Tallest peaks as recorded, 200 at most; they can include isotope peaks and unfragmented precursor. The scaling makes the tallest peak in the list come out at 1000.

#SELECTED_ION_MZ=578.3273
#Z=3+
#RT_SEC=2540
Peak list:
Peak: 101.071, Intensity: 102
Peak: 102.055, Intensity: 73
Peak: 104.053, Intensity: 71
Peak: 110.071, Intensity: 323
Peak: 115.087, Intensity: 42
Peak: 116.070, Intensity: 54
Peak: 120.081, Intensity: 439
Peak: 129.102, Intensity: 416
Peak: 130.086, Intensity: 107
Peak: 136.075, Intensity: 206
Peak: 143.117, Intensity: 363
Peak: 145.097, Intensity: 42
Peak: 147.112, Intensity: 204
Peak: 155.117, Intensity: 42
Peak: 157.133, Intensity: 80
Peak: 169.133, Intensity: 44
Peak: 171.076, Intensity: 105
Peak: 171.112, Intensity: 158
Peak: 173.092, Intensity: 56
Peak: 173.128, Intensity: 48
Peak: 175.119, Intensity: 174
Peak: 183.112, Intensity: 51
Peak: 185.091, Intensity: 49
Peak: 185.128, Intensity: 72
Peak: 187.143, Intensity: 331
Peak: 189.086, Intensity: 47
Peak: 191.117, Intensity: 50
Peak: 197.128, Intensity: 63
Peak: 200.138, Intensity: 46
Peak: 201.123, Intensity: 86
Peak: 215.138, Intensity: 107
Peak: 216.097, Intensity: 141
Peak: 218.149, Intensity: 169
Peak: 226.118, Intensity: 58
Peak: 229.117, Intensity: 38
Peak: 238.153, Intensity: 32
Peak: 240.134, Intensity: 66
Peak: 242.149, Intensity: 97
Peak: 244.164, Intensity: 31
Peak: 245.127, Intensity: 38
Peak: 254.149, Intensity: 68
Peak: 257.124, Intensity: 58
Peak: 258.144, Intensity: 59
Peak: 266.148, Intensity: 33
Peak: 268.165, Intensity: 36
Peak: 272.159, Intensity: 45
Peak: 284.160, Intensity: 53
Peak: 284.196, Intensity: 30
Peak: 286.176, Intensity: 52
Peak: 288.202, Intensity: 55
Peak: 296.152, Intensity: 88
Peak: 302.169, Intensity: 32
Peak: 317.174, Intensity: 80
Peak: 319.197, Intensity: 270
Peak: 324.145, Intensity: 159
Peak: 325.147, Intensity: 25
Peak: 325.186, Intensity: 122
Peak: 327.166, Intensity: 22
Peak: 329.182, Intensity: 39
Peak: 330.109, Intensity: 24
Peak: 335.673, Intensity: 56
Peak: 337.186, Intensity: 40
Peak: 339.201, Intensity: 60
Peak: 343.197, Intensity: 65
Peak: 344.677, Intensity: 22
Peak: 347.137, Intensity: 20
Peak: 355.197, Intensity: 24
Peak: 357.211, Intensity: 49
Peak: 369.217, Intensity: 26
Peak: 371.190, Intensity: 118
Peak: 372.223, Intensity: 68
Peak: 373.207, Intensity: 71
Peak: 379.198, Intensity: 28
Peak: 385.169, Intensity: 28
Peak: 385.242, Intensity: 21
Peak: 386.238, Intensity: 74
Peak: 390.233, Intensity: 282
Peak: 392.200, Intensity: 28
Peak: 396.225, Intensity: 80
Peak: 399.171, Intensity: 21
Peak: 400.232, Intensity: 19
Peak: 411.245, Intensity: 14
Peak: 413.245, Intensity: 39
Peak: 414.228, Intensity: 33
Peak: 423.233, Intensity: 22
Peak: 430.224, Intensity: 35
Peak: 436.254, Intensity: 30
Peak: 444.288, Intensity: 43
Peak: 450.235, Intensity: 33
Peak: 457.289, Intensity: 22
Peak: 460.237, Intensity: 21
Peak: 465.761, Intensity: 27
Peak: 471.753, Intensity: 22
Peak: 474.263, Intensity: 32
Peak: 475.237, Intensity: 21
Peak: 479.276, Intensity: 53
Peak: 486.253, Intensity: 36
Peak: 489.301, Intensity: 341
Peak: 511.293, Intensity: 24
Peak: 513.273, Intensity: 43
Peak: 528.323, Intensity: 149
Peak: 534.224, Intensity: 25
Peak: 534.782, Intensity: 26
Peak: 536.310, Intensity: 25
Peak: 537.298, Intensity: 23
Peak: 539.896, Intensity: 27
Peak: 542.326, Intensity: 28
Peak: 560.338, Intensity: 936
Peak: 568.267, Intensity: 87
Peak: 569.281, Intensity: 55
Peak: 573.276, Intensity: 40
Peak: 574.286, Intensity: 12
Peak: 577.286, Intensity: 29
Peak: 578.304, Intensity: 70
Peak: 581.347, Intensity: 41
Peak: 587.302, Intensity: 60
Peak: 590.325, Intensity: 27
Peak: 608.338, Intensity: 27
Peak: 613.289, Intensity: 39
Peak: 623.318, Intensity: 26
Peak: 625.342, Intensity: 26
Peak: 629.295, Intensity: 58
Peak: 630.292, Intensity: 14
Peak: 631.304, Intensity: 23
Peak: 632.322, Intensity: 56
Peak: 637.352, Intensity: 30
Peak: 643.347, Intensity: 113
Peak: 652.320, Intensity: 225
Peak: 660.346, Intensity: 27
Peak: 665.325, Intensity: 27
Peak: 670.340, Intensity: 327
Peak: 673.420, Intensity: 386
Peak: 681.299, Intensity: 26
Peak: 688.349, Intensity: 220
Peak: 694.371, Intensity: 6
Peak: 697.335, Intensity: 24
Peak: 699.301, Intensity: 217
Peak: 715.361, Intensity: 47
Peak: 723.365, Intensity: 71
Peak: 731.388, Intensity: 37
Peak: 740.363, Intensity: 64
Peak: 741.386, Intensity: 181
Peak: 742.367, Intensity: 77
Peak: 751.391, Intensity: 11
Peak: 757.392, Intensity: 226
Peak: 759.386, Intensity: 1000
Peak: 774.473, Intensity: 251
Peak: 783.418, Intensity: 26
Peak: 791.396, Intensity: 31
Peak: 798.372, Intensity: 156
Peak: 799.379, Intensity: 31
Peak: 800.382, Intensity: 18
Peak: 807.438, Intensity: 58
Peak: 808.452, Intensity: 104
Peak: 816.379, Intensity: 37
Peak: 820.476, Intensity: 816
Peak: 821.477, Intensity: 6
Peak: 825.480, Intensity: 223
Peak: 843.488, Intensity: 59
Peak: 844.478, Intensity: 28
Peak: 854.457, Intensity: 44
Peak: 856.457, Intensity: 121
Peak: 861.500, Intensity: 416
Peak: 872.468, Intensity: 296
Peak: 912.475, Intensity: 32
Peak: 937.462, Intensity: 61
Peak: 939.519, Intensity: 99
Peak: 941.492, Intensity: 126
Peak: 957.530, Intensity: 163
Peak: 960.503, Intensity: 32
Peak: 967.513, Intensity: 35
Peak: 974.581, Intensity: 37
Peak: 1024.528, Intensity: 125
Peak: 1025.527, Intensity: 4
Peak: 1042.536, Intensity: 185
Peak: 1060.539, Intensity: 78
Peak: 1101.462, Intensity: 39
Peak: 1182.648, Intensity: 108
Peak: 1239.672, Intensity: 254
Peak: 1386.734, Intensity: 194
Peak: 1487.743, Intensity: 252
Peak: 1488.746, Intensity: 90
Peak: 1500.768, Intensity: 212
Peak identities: 147.112 y1, 218.149 y2, 319.197 y3, 390.233 y4, 489.301 y5, 560.338 y6, 673.420 y7, 774.473 y8, 861.500 y9, 974.581 y10, 258.144 b2, 357.211 b3, 486.253 b4, 587.302 b5, 688.349 b6, 344.677 b6++, 759.386 b7, 872.468 b8, 1060.539 b10, 129.102 y1-H2O, 130.086 y1-NH3, 200.138 y2-H2O, 201.123 y2-NH3, 302.169 y3-NH3, 372.223 y4-H2O, 373.207 y4-NH3, 542.326 y6-H2O, 272.159 y6-NH3++, 843.488 y9-H2O, 844.478 y9-NH3, 240.134 b2-H2O, 339.201 b3-H2O, 670.340 b6-H2O, 335.673 b6-H2O++, 371.190 b7-H2O++, 854.457 b8-H2O, 941.492 b9-H2O, 1042.536 b10-H2O, 731.388 a7, 143.117 int AV-CO, 145.097 int TA-CO, 157.133 int AL-CO, 171.076 int ST-H2O, 171.112 int AV, 173.092 int TA, 185.128 int AL, 187.143 int TI-CO, 189.086 int ST, 197.128 int TI-H2O, 215.138 int TI, 229.117 int EV, 242.149 int AVA, 268.165 int TAL-H2O, 284.196 int IAV, 286.176 int TAL, 343.197 int AVAT, 385.242 int TIAV, 102.055 imm E
Best match: KEVETTALSTIAVATAK (0.99)
Chemical formula: C75H133N19O27
Error: -1.0 ppm
Intensity explained: 49%
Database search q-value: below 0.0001
Source protein: Titin (Ttn, A2ASS6)
Location: 650-666
Taxon: Mus musculus
Order not fixed by the main ion series: K1-E2

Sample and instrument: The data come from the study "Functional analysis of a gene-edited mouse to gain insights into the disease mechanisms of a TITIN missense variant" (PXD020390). Species of origin: Mus musculus. Heart proteins fractionated into myofilament and cytoplasmic fractions; digestion on S-Trap 96-well plates following the manufacturer's protocol; LC-MS/MS on a Q Exactive. Conditions of this sample: material: heart. Protein digestion was performed with trypsin. Which instrument? Q Exactive.